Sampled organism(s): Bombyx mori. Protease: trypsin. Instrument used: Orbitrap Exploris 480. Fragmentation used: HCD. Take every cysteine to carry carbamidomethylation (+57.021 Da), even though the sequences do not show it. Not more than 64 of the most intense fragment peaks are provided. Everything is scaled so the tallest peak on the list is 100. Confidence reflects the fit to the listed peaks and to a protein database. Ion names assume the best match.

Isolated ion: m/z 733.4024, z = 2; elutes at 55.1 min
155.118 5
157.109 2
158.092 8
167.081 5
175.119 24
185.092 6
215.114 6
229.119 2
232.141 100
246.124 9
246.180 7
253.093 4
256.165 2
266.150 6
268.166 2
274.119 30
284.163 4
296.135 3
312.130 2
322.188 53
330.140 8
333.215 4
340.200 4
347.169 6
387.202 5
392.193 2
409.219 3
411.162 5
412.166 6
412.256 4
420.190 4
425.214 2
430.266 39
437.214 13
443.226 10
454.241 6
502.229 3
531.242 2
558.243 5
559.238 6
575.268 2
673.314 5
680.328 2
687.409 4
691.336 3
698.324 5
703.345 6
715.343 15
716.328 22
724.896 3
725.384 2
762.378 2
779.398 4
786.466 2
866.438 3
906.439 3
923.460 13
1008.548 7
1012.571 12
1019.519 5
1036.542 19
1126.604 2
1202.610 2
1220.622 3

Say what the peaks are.
m/z 246.180: y2
m/z 333.215: y3
m/z 430.266: y4
m/z 687.409: y7
m/z 786.466: y8
m/z 1012.571: y10
m/z 1126.604: y11
m/z 155.118: b1
m/z 340.200: b3
m/z 454.241: b4
m/z 680.328: b6
m/z 779.398: b7
m/z 866.438: b8
m/z 923.460: b9
m/z 1036.542: b10
m/z 1220.622: b12
m/z 412.256: y4-H2O
m/z 322.188: b3-H2O
m/z 437.214: b4-NH3
m/z 762.378: b7-NH3
m/z 425.214: b8-NH3²⁺
m/z 906.439: b9-NH3
m/z 1019.519: b10-NH3
m/z 1202.610: b12-H2O
m/z 1008.548: a10
m/z 724.896: prec-NH3²⁺
m/z 268.166: int GIP

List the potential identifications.
(+26)-KGQNPEVSGIPSVK
Reliability: 85%
Not ruled out: another sequence or form (prob. 15%)

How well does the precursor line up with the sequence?
Theory gives m/z 733.4041; the error is then -2.3 ppm.

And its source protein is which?
Vitellogenin (VG, Q27309), residues 1759 to 1772; number of other genes with the same peptide: 1.

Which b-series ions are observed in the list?
b1, b3, b4, b6, b7, b8, b9, b10 and b12.

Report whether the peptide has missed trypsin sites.
1 missed, following K1.